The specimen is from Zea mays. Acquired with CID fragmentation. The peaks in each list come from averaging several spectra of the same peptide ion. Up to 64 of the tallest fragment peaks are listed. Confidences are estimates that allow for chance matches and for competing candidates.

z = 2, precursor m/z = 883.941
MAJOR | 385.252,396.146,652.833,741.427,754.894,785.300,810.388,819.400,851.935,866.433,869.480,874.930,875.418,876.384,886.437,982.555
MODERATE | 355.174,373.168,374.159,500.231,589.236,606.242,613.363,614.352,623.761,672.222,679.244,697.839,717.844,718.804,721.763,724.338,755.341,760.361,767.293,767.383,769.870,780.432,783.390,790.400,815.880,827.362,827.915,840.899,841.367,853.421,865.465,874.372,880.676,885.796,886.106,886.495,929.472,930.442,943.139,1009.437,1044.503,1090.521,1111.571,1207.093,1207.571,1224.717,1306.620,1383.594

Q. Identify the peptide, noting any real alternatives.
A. EEHM[Oxidation]ELLQGAEVPLR
Conf.: 0.99

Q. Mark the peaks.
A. 385.252 = y3, 396.146 = b3, 613.363 = y5, 672.222 = b5, 741.427 = y7, 754.894 = y13(2+), 767.293 = b6-H2O, 785.300 = b6, 810.388 = y14-H2O(2+), 819.400 = y14(2+), 851.935 = parent-CH4SO(2+), 869.480 = y8, 874.930 = parent-H2O(2+), 875.418 = parent-NH3(2+), 982.555 = y9, 1009.437 = b8-NH3, 1224.717 = y11

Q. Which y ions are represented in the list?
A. y3, y5, y7, y8, y9, y11, y13 and y14.